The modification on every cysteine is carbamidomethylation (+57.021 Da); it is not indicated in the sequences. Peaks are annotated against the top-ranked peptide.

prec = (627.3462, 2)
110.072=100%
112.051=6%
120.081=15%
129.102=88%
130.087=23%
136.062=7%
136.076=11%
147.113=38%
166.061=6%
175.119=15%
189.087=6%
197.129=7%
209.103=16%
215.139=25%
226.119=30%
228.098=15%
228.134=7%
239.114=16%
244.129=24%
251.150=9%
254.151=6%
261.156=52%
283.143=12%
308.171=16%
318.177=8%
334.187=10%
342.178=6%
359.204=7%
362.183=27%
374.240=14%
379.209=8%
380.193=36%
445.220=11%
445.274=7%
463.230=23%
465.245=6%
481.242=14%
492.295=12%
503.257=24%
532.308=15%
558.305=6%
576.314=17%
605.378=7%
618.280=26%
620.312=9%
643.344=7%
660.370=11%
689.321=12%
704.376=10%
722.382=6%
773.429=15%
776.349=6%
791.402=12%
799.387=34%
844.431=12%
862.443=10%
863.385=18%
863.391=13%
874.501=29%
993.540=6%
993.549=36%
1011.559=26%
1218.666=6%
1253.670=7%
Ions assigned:
110.072  imm(H)
129.102  y1-H2O
130.087  y1-NH3
147.113  y1
215.139  a2
228.134  int LN
239.114  int HT
244.129  y2-NH3
251.150  int LH
261.156  y2
362.183  b3-H2O
374.240  y3
380.193  b3
445.274  y4
463.230  b4-H2O
481.242  b4
532.308  y5
576.314  b5-H2O
643.344  y6-NH3
660.370  y6
704.376  b6-H2O
722.382  b6
791.402  b7-H2O
862.443  b8-H2O
874.501  y8
993.540  b9
993.549  y9-H2O
1011.559  y9
Likeliest peptide: ELHTIQSALNK [high]
Modifications: none; Calculated mass: 1252.6776 Da; Error: +0.2 ppm; Bond coverage: 9 of 10; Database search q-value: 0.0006; Protein: Probable ATP-dependent RNA helicase spindle-E (LOC118275626, A0A9R0DEC3); Position in protein: 930-940; Precursor neutral mass: 1252.678 Da; Order not fixed by the main ion series: E1-L2

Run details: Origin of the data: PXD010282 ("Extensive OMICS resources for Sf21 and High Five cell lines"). Organisms in this study: Spodoptera frugiperda and Trichoplusia ni. Sample details: strain: Sf21; material: cells; extract: tryptic peptides, high pH reversed-phase prefractionated; method: MaxQuant Andromeda peak list, HCD FTMS. Protease: trypsin. Processing: isotope clusters collapsed and converted to charge 1; other peaks left as measured.